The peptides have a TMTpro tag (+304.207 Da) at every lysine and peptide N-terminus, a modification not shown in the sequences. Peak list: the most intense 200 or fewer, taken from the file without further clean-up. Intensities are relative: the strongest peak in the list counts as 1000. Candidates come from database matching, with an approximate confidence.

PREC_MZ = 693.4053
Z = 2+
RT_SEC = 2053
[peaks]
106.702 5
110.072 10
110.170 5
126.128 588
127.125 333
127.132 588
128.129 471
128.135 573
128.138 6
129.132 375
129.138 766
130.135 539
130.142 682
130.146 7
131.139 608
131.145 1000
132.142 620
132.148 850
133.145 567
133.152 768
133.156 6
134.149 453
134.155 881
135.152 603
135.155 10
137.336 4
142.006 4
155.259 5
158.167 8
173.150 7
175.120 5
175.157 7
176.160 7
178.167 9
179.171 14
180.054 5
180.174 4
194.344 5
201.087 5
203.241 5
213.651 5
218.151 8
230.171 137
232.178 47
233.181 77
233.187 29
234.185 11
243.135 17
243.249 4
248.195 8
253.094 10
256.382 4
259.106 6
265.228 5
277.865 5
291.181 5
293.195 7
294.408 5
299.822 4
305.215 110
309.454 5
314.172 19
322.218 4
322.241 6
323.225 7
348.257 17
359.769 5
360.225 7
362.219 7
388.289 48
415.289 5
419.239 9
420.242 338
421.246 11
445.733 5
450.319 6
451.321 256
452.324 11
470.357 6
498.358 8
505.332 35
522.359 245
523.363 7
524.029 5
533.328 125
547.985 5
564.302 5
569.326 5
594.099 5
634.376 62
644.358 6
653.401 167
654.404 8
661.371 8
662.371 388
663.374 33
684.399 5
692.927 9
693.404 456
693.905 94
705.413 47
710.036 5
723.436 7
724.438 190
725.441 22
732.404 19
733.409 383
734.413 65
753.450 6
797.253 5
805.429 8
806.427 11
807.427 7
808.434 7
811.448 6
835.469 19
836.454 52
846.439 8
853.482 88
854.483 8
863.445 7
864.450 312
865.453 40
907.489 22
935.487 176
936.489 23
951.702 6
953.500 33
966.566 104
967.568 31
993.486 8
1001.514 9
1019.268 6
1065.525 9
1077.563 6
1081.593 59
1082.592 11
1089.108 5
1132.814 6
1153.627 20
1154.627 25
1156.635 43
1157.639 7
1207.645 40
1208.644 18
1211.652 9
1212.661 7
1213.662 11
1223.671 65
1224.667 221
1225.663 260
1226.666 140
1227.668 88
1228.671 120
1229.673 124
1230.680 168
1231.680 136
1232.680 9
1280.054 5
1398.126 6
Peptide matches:
  DLEAMAK [99%]
Share of listed intensity explained: 86%; Backbone bonds with an ion: 6 of 6; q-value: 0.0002; From protein: Surfeit locus protein 1 (Surf1, P09925); Taxon: Mus musculus; Precursor neutral mass: 1384.796 Da; Residues whose order the peaks leave open: none
Peak annotations:
- 126.128: reporter ion
- 127.125: reporter ion
- 127.132: reporter ion
- 128.129: reporter ion
- 128.135: reporter ion
- 128.138: reporter ion
- 129.132: reporter ion
- 129.138: reporter ion
- 130.135: reporter ion
- 130.142: reporter ion
- 130.146: reporter ion
- 131.139: reporter ion
- 131.145: reporter ion
- 132.142: reporter ion
- 132.148: reporter ion
- 133.145: reporter ion
- 133.152: reporter ion
- 133.156: reporter ion
- 134.149: reporter ion
- 134.155: reporter ion
- 135.152: reporter ion
- 135.155: reporter ion
- 201.087: int. EA
- 243.135: int. LE
- 305.215: intact tag
- 314.172: int. LEA
- 420.242: b1
- 421.246: b1 M+1
- 451.321: y1
- 452.324: y1 M+1
- 505.332: a2
- 522.359: y2
- 523.363: y2 M+1
- 533.328: b2
- 634.376: a3
- 644.358: b3-H2O
- 653.401: y3
- 654.404: y3 M+1
- 662.371: b3
- 663.374: b3 M+1
- 684.399: precursor-H2O^2
- 693.404: precursor^2
- 693.905: precursor^2 M+1
- 705.413: a4
- 724.438: y4
- 725.441: y4 M+1
- 733.409: b4
- 734.413: b4 M+1
- 835.469: y5-H2O
- 836.454: y5-NH3
- 846.439: b5-H2O
- 853.482: y5
- 854.483: y5 M+1
- 864.450: b5
- 865.453: b5 M+1
- 907.489: a6
- 935.487: b6
- 936.489: b6 M+1
- 966.566: y6
- 967.568: y6 M+1

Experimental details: Organism: Mus musculus. Recorded for this sample: material: heart tissue; fraction: 31. Proteins were cut into peptides with trypsin. Precursors were fragmented using HCD; instrument: Q Exactive HF.